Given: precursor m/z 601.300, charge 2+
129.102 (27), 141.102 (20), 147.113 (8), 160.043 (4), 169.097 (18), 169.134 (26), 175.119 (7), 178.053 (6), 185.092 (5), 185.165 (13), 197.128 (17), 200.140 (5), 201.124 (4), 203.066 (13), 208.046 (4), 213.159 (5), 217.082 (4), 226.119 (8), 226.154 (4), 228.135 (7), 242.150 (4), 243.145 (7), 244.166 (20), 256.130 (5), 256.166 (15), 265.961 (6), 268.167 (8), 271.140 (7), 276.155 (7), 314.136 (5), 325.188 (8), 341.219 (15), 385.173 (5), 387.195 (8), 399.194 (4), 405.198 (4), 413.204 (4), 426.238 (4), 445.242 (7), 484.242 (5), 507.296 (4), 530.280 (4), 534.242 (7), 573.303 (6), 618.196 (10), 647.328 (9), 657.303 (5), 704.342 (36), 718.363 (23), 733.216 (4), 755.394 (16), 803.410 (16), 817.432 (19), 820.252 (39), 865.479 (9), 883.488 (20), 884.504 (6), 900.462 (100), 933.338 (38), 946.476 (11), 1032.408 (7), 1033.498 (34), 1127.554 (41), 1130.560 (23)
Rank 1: APSEVAIEEEK, probability 99%
Modified residues: none
Elemental formula: C51H84N12O21
Cleavages seen: 10 of 10
Protein: Deoxynucleotidyltransferase terminal-interacting protein 2 (Dnttip2, Q8R2M2)
Protein positions: 510-520
Fragment matches:
| m/z | ion |
|---|---|
| 147.113 | y1 |
| 276.155 | y2 |
| 405.198 | y3 |
| 534.242 | y4 |
| 647.328 | y5 |
| 718.363 | y6 |
| 817.432 | y7 |
| 946.476 | y8 |
| 1033.498 | y9 |
| 1130.560 | y10 |
| 169.097 | b2 |
| 256.130 | b3 |
| 385.173 | b4 |
| 484.242 | b5 |
| 129.102 | y1-H2O |
| 141.102 | a2 |
| 228.135 | a3 |
| 314.136 | PSE internal |
| 413.204 | PSEV internal |

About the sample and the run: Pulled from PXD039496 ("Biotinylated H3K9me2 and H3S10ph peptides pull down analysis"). Species of origin: Mus musculus. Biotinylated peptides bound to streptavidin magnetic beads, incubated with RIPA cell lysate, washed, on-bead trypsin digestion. Recorded for this sample: strain: EGFP-SSC cell line; material: spermatogonial stem cell lysate; treatment: H3S10ph peptide bait; time: 48 h differentiation co-culture; extract: biotin-streptavidin peptide pull-down, on-bead digest. The protease used was trypsin. Spectra from Orbitrap Fusion Lumos. Peaks come from MaxQuant's processed lists, in which most multiply charged fragments are given as 1+.